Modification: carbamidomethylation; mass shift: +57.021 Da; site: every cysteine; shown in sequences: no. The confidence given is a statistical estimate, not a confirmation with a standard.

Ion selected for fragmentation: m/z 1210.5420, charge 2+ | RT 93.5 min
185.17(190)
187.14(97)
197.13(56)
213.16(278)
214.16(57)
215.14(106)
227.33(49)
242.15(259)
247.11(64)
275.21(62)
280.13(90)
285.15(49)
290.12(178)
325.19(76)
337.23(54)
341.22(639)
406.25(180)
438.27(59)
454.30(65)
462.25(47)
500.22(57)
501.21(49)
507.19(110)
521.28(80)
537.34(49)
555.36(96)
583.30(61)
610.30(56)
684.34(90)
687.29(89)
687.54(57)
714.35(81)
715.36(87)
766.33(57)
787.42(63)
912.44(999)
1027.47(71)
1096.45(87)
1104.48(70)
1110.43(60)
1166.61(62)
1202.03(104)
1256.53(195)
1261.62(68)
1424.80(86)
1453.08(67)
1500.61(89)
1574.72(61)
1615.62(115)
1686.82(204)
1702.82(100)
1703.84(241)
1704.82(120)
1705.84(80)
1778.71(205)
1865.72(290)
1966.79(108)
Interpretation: VLQLTSYDEDGGDDPMYDMKK
Estimated confidence: very high
PTMs: none
Chemical formula: C103H158N24O39S2
Calculated monoisotopic mass: 2419.0559 Da
Mass error: +5.6 ppm
Matched intensity: 65%
Protein's organism: Nematostella vectensis
Neutral mass: 2419.069 Da
Order taken from the database: V1-L2, E9-D10, G11-D13, P15-M16
Annotated peaks:
mz,ion
185.17,a2
187.14,internal LT-CO
213.16,b2
214.16,internal LQ-CO
215.14,internal LT
242.15,internal LQ
275.21,y2
341.22,b3
406.25,y3
454.30,b4
507.19,internal DPMY
521.28,y4
537.34,b5-H2O
555.36,b5
684.34,y5
766.33,internal PMYDMK
787.42,b7-H2O
912.44,y7
1027.47,y8
1104.48,y19++
1202.03,precursor-NH3++
1256.53,y11
1500.61,y13
1615.62,y14
1778.71,y15
1865.72,y16
1966.79,y17

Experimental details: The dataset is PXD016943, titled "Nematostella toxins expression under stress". The sample was obtained from Nematostella vectensis. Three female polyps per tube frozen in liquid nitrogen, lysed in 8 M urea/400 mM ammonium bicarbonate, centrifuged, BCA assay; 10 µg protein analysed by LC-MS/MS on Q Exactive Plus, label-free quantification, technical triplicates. Enzyme: trypsin. Tandem mass spectra were obtained by HCD.